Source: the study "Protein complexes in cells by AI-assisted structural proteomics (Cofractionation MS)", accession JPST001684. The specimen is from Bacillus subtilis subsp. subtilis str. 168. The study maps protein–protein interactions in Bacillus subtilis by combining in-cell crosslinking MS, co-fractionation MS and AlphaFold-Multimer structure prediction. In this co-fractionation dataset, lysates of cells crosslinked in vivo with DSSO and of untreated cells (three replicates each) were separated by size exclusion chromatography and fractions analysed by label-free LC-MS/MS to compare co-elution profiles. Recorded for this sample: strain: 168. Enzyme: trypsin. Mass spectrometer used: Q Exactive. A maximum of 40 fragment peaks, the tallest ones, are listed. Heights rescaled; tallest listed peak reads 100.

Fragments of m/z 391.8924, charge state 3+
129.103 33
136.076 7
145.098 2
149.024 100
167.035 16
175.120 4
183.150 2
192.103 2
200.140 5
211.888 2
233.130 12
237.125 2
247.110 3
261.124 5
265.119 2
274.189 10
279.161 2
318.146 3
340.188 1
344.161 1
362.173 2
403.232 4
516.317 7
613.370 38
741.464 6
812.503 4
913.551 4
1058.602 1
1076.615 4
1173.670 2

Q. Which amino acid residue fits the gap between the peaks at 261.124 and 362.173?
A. Gap 101.049: threonine (T), residue mass 101.048.

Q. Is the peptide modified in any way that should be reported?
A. No modification to report.

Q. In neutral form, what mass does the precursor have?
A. The expression (m/z − 1.00728) × 3 evaluates to 1172.655 Da.

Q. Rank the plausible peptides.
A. PYTAKPLEVR
Confidence in the match: very strong, 99%
Alternatives: none close

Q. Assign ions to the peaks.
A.
Imm-Y: 136.076
y1+: 175.120
a2+: 233.130
b2+: 261.124
y2+: 274.189
internal PLE: 340.188
b3-H2O+: 344.161
b3+: 362.173
y3+: 403.232
y4+: 516.317
y5+: 613.370
y6+: 741.464
y7+: 812.503
y8+: 913.551
y9-H2O+: 1058.602
y9+: 1076.615
p+: 1173.670